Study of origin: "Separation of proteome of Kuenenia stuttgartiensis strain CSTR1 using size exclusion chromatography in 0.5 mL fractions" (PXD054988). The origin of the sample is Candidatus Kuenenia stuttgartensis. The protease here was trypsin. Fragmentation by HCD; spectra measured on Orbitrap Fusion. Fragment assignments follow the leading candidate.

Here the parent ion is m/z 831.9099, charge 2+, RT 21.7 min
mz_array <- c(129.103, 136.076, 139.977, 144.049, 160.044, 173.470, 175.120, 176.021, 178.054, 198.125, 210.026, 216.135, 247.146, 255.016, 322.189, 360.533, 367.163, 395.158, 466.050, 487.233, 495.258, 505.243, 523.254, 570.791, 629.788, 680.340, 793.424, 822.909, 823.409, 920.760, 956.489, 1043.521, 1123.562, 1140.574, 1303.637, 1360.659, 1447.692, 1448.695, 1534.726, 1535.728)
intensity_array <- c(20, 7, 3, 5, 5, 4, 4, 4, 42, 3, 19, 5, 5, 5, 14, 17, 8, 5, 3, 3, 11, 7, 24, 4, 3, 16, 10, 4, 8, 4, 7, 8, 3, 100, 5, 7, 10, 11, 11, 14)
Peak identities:
y10: 1140.574
b5: 523.254
y6: 680.340
y2: 322.189
y14 iso1: 1535.728
y13 iso1: 1448.695
y14: 1534.726
a5: 495.258
y13: 1447.692
y7: 793.424
precursor-17^2+: 823.409
y9: 1043.521
y12: 1360.659
b5-18: 505.243
y8: 956.489
Imm-Y: 136.076
internal SSGY: 395.158
y11: 1303.637
b2: 216.135
y1: 175.120
precursor-18^2+: 822.909
y10^2+: 570.791
b2-18: 198.125
Peptide matches:
* KSSGYPSYIGTAEFR - 0.99
Mods: none
Elemental formula: C75H111N19O24
Theoretical neutral mass: 1661.8049 Da
Precursor error: +0.2 ppm
Matched intensity: 66%
Backbone bonds with an ion: 11 of 14
From protein: LL-diaminopimelate aminotransferase (dapC, Q1Q3U7)
Position in protein: 62-76
Taxon: Kuenenia stuttgartiensis